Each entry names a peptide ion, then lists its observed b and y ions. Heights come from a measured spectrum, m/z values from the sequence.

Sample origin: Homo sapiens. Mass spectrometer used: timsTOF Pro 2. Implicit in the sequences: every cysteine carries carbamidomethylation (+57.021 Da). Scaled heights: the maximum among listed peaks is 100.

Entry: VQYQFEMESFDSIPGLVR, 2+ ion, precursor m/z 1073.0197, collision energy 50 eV
* 228.134 -> 22 <b2>
* 391.198 -> 44 <b3>
* 444.293 -> 61 <y4>
* 519.256 -> 36 <b4>
* 541.346 -> 100 <y5>
* 666.325 -> 34 <b5>
* 741.462 -> 32 <y7>
* 795.367 -> 33 <b6>
* 856.489 -> 12 <y8>
* 926.408 -> 3 <b7>
* 1055.450 -> 23 <b8>
* 1090.589 -> 26 <y10>
* 1219.632 -> 34 <y11>
* 1350.672 -> 28 <y12>
* 1404.578 -> 7 <b11>

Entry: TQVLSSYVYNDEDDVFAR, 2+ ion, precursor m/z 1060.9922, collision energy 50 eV
* 230.114 -> 62 <b2>
* 329.182 -> 61 <b3>
* 393.224 -> 46 <y3>
* 607.320 -> 98 <y5>
* 616.330 -> 42 <b6>
* 779.393 -> 100 <b7>
* 851.389 -> 71 <y7>
* 878.462 -> 72 <b8>
* 966.416 -> 92 <y8>
* 1041.525 -> 68 <b9>
* 1080.459 -> 63 <y9>
* 1243.523 -> 92 <y10>
* 1342.591 -> 58 <y11>
* 1592.686 -> 34 <y13>
* 1679.718 -> 40 <y14>

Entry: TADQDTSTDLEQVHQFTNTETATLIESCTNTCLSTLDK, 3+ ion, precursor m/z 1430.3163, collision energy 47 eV
* 375.224 -> 55 <y3>
* 531.205 -> 100 <b5>
* 563.304 -> 60 <y5>
* 676.388 -> 67 <y6>
* 1048.443 -> 61 <b10>
* 1152.557 -> 82 <y10>
* 1217.536 -> 93 <b22(2+)>
* 1381.144 -> 8 <b25(2+)>
* 1443.168 -> 42 <y25(2+)>
* 1528.662 -> 51 <y13>

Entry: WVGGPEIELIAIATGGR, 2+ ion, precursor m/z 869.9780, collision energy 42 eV
* 286.155 -> 14 <b2>
* 289.162 -> 16 <y3>
* 343.176 -> 10 <b3>
* 390.210 -> 27 <y4>
* 400.198 -> 20 <b4>
* 461.247 -> 56 <y5>
* 497.251 -> 8 <b5>
* 574.331 -> 55 <y6>
* 626.293 -> 10 <b6>
* 645.368 -> 100 <y7>
* 739.377 -> 18 <b7>
* 758.452 -> 50 <y8>
* 868.420 -> 8 <b8>
* 871.536 -> 33 <y9>
* 981.504 -> 12 <b9>
* 1000.579 -> 50 <y10>
* 1094.588 -> 9 <b10>
* 1113.663 -> 24 <y11>
* 1165.625 -> 1 <b11>
* 1242.705 -> 8 <y12>
* 1278.709 -> 4 <b12>
* 1339.758 -> 9 <y13>
* 1349.746 -> 9 <b13>
* 1396.779 -> 12 <y14>
* 1453.801 -> 15 <y15>
* 1552.869 -> 4 <y16>

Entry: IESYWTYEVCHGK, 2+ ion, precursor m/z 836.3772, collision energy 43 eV
* 330.166 -> 56 <b3>
* 341.193 -> 30 <y3>
* 493.229 -> 100 <b4>
* 501.224 -> 24 <y4>
* 600.292 -> 33 <y5>
* 679.309 -> 32 <b5>
* 729.335 -> 26 <y6>
* 892.398 -> 71 <y7>
* 993.446 -> 41 <y8>
* 1179.525 -> 22 <y9>
* 1342.589 -> 21 <y10>
* 1429.620 -> 44 <y11>

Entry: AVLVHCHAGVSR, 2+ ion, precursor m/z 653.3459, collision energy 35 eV
* 284.197 -> 88 <b3>
* 383.265 -> 8 <b4>
* 418.241 -> 69 <y4>
* 489.278 -> 55 <y5>
* 520.324 -> 48 <b5>
* 626.337 -> 83 <y6>
* 680.355 -> 87 <b6>
* 786.368 -> 96 <y7>
* 923.426 -> 61 <y8>
* 1022.495 -> 100 <y9>
* 1044.541 -> 41 <b10>
* 1131.573 -> 17 <b11>
* 1135.579 -> 53 <y10>

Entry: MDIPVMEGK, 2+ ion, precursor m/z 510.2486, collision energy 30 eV
* 333.177 -> 38 <y3>
* 360.159 -> 66 <b3>
* 457.212 -> 39 <b4>
* 464.217 -> 35 <y4>
* 563.286 -> 44 <y5>
* 660.339 -> 100 <y6>
* 773.423 -> 40 <y7>
* 888.450 -> 34 <y8>